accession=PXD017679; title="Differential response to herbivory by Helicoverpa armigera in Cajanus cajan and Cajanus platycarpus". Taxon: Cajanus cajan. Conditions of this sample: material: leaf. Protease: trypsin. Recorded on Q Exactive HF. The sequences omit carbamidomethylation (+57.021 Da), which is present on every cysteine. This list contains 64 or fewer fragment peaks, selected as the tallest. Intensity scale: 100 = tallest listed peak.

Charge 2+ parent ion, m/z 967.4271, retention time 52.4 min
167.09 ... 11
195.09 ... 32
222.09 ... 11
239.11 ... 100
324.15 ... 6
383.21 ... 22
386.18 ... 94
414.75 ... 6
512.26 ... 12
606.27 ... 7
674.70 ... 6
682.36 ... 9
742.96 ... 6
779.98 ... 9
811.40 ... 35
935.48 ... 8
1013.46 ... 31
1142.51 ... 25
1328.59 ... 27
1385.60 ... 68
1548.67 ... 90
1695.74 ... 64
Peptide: THFYGWESDEAVEHAR (prob. 99%)
PTMs: none
Formula: C86H116N24O28
Error: +0.3 ppm
Matched intensity: 86%
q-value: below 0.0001
From protein: cysteine desulfurase (KK1_013401, A0A151TJ57)
Measured neutral mass: 1932.840 Da
Order taken from the database: T1-H2, S8-D9, A11-V12, H14-R16
Assignments: 239.11 is b(2), 383.21 is y(3), 386.18 is b(3), 512.26 is y(4), 606.27 is b(5), 682.36 is y(6), 811.40 is y(7), 1013.46 is y(9), 1142.51 is y(10), 1328.59 is y(11), 1385.60 is y(12), 1548.67 is y(13), 1695.74 is y(14)